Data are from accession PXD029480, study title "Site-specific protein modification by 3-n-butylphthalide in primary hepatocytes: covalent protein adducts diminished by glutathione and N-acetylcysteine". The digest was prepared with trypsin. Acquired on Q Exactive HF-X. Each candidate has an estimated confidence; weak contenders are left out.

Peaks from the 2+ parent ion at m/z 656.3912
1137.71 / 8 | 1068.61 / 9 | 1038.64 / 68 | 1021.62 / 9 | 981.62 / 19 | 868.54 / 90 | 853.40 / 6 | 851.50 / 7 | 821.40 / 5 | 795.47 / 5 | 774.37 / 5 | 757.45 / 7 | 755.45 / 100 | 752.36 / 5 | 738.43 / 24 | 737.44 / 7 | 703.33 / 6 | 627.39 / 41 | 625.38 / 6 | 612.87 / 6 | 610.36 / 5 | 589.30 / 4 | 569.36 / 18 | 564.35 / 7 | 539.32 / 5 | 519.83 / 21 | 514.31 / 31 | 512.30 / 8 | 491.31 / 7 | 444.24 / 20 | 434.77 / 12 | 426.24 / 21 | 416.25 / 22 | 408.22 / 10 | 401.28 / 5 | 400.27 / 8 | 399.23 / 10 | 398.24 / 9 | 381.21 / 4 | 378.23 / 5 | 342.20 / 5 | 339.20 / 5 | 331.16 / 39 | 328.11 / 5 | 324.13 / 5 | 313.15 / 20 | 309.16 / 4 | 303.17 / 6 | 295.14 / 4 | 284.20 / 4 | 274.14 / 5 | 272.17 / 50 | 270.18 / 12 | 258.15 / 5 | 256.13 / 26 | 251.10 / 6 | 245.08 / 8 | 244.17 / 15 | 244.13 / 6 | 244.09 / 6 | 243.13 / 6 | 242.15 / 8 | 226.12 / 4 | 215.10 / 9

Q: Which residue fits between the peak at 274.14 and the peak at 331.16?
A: A difference of 57.02 is observed; it matches glycine (G), residue mass 57.02.

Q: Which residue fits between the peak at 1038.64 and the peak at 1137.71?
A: The two peaks differ by 99.07; this matches valine (V), residue mass 99.07.

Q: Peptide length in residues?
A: 12 residues.

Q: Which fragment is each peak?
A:
244.17 → y2
400.27 → y3
514.31 → y4
627.39 → y5
755.45 → y6
378.23 → y6++
868.54 → y7
434.77 → y7++
981.62 → y8
491.31 → y8++
1038.64 → y9
519.83 → y9++
1137.71 → y10
569.36 → y10++
612.87 → y11++
274.14 → b3
331.16 → b4
444.24 → b5
1068.61 → b10
610.36 → y5-NH3
738.43 → y6-NH3
851.50 → y7-NH3
1021.62 → y9-NH3
256.13 → b3-H2O
313.15 → b4-H2O
426.24 → b5-H2O
539.32 → b6-H2O
416.25 → a5
226.12 → internal SVG-H2O
242.15 → internal IQ
244.13 → internal SVG
270.18 → internal VGL

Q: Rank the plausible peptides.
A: SSVGLIQLNRPK
Match confidence: 99%
Other candidates: -